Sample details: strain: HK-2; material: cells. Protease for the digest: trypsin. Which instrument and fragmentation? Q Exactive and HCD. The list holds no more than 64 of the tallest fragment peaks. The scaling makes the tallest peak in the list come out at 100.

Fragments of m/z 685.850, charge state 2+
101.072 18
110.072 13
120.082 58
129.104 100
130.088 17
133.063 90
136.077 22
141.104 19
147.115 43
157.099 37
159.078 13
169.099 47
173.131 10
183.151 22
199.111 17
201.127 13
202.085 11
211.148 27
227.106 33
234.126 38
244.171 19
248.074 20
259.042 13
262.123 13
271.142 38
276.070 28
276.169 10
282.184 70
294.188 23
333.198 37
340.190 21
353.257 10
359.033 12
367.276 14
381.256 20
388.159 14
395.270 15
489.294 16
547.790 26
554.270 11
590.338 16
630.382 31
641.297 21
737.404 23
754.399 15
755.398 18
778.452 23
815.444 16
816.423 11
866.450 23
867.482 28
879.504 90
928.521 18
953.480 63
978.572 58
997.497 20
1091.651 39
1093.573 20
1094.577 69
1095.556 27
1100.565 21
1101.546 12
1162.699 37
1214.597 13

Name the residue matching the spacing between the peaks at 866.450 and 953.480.
The step is 87.030; serine (S) has residue mass 87.032 and matches it.

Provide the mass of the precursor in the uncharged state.
Mass (neutral) 1369.685 Da, computed as (m/z − 1.00728) × 2.

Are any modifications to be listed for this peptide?
No.

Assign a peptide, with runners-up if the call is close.
GVNFSEFTGVWK (99%)

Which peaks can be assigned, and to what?
120.082 Imm-F | 129.104 a2+ | 130.088 y1-NH3+ | 147.115 y1+ | 157.099 b2+ | 271.142 b3+ | 333.198 y2+ | 489.294 y4+ | 590.338 y5+ | 737.404 y6+ | 866.450 y7+ | 953.480 y8+ | 1100.565 y9+ | 1214.597 y10+

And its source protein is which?
Programmed cell death protein 6 (PDCD6, O75340), residues 79 to 90.